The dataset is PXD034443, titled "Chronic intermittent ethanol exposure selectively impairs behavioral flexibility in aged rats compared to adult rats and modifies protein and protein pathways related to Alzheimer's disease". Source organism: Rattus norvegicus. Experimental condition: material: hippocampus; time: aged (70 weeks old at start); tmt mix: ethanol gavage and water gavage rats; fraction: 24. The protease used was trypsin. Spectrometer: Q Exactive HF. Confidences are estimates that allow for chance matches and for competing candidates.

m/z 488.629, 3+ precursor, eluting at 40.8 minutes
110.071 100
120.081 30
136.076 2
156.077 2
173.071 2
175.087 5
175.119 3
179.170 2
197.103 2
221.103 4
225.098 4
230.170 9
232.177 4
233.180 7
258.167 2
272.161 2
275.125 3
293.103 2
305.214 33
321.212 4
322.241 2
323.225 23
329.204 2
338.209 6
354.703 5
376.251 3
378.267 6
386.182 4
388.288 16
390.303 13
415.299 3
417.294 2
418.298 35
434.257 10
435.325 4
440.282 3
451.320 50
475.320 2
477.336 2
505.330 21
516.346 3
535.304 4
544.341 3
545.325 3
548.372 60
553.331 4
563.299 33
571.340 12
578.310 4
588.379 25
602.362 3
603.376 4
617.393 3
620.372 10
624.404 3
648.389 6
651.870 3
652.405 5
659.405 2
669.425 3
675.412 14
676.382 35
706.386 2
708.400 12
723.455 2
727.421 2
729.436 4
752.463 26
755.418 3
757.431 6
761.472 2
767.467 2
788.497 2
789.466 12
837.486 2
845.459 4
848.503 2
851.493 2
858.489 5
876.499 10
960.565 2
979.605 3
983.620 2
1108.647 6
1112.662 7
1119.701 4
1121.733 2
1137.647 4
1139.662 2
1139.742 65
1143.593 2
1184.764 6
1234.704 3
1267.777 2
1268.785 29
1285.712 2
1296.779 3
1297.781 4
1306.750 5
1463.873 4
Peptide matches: {"(tmtpro)-EELLSHK(tmtpro)": "very high, 99%"}
PTMs: a TMTpro tag on the N-terminus and a TMTpro tag on K7 | Molecular formula: C53[13C]14H112N12[15N]4O19 | Explained intensity: 38% | Backbone bonds with an ion: 6 of 6
What each peak is:
110.071	immonium H
305.214	cleaved tag
329.204	y3-H2O^2
338.209	y3^2
434.257	b1
451.320	y1
535.304	a2
563.299	b2
588.379	y2
648.389	a3
675.412	y3
676.382	b3
761.472	a4
788.497	y4
789.466	b4
848.503	a5
858.489	b5-H2O
876.499	b5
1463.873	precursor